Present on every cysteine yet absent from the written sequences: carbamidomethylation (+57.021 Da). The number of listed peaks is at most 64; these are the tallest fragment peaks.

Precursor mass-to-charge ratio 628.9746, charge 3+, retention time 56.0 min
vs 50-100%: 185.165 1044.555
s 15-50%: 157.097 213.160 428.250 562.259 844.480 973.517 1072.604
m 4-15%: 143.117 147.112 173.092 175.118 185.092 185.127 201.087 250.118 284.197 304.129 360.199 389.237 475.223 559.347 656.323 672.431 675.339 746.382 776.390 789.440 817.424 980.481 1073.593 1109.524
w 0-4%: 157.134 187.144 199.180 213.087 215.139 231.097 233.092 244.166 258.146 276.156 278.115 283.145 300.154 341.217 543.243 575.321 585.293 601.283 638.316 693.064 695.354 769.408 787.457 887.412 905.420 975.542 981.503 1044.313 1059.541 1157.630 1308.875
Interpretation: FREIAEAYETLSDANR 0.99
Explained intensity: 16%
Cleavages seen: 9 of 15
Protein's organism: Bos taurus
Neutral mass: 1883.902 Da
Assignments:
175.118,y1
360.199,y3
475.223,y4
562.259,y5
675.339,y6
746.382,b6
776.390,y7
817.424,b7
887.412,y8-H2O
905.420,y8
980.481,b8
1109.524,b9
Likely co-fragmented peptide: VIAEGDLGIIEK, 2+, precursor 628.86. Ions: y1 147.112, b2 213.160, y2 276.156, b3 284.197, y3 389.237, y5 559.347, y6 672.431, y7 787.457, y8 844.480, y9 973.517, y10 1044.555

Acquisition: The sample analysed here came from Bos taurus. Conditions of this sample: material: anterior pituitary; time: 21 weeks of age. Protease for the digest: trypsin. The measurements used Q Exactive HF as the mass spectrometer and HCD for fragmentation.